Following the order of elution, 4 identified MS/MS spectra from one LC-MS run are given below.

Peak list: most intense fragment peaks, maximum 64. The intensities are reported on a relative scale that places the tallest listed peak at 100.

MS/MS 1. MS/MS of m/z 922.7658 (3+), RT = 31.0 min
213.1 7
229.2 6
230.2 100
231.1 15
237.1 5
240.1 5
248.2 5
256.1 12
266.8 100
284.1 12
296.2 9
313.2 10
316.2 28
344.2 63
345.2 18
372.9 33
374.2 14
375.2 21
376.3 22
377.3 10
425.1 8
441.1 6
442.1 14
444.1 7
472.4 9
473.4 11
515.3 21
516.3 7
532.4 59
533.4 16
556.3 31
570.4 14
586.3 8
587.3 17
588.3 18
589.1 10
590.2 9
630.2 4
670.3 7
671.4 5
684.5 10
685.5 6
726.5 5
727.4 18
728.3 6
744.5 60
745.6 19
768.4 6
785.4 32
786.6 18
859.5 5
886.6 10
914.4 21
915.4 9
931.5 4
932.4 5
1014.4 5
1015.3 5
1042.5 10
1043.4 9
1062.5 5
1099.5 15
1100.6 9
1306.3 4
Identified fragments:
266.8 y_2++
316.2 a_1
344.2 b_1
372.9 y_4++
515.3 y_2-NH3
516.3 y_2-NH3 isotope
532.4 y_2
533.4 y_2 isotope
556.3 b_3
670.3 b_4
726.5 y_4-H2O
727.4 y_4-NH3
728.3 y_4-NH3 isotope
744.5 y_4
745.6 y_4 isotope
768.4 b_5-NH3
785.4 b_5
786.6 b_5 isotope
859.5 y_5
914.4 b_6
915.4 b_6 isotope
1042.5 b_7
1099.5 b_8
1100.6 b_8 isotope
Best candidate: [TMT6plex]-NPDNDEQGPWC[Carbamidomethyl]YTTDPDK[TMT6plex]R
Estimated confidence: 99%

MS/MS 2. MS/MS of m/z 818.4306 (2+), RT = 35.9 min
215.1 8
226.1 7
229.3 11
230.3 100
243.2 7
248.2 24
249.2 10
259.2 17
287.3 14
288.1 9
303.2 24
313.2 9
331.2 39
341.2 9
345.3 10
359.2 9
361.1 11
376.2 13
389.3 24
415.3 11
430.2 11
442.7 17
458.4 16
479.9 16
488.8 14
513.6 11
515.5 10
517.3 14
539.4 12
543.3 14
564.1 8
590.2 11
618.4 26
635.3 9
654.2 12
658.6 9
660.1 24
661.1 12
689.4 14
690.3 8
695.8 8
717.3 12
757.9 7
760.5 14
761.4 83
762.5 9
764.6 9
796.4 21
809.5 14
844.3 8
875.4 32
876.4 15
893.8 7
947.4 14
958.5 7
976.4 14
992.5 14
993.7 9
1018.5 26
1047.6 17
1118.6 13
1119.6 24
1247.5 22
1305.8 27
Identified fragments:
259.2 y_2-NH3
303.2 a_1
331.2 b_1
389.3 y_3
517.3 b_2
618.4 b_3
689.4 b_4
690.3 b_4 isotope
760.5 b_5
761.4 y_7
762.5 y_7 isotope
809.5 precursor-H2O++
875.4 b_6
876.4 y_8
947.4 y_9
958.5 b_7-H2O
976.4 b_7
1018.5 y_10
1047.6 b_8
1118.6 b_9
1119.6 y_11
1247.5 b_10
1305.8 y_12
Best candidate: [TMT6plex]-TWTAADTAAEITR
Estimated confidence: 99%

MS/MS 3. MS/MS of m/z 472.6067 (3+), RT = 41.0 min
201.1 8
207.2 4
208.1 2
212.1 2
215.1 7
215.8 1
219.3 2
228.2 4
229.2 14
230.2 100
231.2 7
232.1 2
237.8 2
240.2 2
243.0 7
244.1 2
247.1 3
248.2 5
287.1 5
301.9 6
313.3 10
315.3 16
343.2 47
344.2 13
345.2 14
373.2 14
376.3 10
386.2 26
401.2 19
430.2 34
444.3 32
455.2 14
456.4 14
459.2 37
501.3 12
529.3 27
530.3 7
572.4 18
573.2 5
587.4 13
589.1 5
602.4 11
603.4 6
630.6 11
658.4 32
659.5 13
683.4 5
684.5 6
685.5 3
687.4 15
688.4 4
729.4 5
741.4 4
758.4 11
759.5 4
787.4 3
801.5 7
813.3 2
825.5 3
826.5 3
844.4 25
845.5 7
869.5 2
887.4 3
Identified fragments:
230.2 y_4++
315.3 a_1
343.2 b_1
345.2 y_3
430.2 b_2
444.3 y_8++
459.2 y_4
501.3 a_3
529.3 b_3
530.3 b_3 isotope
572.4 y_5
573.2 y_5 isotope
658.4 b_4
659.5 b_4 isotope
687.4 y_6
688.4 y_6 isotope
729.4 b_5
741.4 y_7-NH3
758.4 y_7
759.5 y_7 isotope
844.4 b_6
845.5 b_6 isotope
887.4 y_8
Best candidate: [TMT6plex]-LSVEADINGLR
Estimated confidence: 99%

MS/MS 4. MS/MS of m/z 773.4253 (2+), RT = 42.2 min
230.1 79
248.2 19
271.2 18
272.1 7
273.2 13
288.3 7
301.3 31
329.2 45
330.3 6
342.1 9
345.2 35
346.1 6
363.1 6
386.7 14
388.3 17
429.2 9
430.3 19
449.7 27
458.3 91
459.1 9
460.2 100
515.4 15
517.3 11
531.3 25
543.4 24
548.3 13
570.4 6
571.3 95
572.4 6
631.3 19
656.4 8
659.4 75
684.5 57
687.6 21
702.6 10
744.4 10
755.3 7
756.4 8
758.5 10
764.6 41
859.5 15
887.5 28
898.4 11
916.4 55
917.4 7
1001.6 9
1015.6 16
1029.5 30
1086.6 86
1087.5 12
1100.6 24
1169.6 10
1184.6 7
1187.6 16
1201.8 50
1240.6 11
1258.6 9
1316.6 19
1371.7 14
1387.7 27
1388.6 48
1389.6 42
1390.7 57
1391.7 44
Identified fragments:
271.2 y_2-NH3
288.3 y_2
342.1 y_3-NH3
345.2 b_1
429.2 y_4-NH3
460.2 b_2
517.3 y_5
531.3 b_3
631.3 a_4
659.4 b_4
687.6 y_7
744.4 a_5
755.3 b_5-NH3
756.4 y_8-H2O
764.6 precursor-H2O++
859.5 b_6
887.5 y_9
898.4 b_7-H2O
916.4 b_7
917.4 b_7 isotope
1001.6 a_8
1015.6 y_10
1029.5 b_8
1086.6 y_11
1087.5 y_11 isotope
1100.6 b_9
1169.6 b_10-H2O
1184.6 y_12-NH3
1187.6 b_10
1201.8 y_12
1240.6 b_11-H2O
1258.6 b_11
1371.7 b_12
Best candidate: [TMT6plex]-DDAQLSGLASALR
Estimated confidence: 99%

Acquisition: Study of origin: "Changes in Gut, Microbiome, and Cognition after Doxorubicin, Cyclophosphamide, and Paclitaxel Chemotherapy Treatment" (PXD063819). Species of origin: Mus musculus. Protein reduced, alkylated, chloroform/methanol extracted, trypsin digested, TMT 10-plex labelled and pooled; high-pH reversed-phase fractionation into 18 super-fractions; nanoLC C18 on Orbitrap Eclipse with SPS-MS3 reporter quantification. Protein cleavage by trypsin. Instrument: Orbitrap Eclipse. Fragments were measured at unit resolution, so match them within 0.5 m/z.